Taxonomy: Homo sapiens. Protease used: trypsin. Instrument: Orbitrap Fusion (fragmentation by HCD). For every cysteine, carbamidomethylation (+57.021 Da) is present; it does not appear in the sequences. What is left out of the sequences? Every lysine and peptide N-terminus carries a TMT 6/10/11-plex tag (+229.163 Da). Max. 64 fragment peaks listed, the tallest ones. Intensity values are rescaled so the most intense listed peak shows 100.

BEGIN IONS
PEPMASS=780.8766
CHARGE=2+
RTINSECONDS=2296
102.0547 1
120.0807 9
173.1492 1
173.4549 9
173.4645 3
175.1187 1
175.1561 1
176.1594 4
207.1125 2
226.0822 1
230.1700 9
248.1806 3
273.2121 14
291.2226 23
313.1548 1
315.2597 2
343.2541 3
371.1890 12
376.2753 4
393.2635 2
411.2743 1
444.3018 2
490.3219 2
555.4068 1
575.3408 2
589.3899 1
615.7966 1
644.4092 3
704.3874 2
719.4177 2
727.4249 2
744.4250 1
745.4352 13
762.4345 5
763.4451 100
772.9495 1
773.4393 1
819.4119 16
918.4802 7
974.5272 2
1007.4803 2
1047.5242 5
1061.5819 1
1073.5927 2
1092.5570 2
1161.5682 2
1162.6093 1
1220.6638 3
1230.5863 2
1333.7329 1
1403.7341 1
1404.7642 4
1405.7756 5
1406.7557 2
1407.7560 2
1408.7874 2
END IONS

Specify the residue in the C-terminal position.
Phenylalanine, i.e. F.

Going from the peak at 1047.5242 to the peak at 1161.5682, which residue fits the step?
gap=114.0440; residue=asparagine (N); residue mass=114.0429

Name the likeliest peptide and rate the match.
1) TLMEDVENSFF (prob. 0.98)

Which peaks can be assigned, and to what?
imm. E (102.0547), imm. F (120.0807), cleaved tag (230.1700), y2 (313.1548), b2 (444.3018), b3 (575.3408), b4 (704.3874), b5 (819.4119), b6 (918.4802), b7 (1047.5242), b8 (1161.5682), b9-18 (1230.5863)

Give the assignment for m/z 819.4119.
m/z 819.4119 is assigned as b5, that is, the first 5 residues (TLMED), charge 1+.

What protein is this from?
Palmitoyl-protein thioesterase 1 (PPT1, P50897), residues 75 to 85.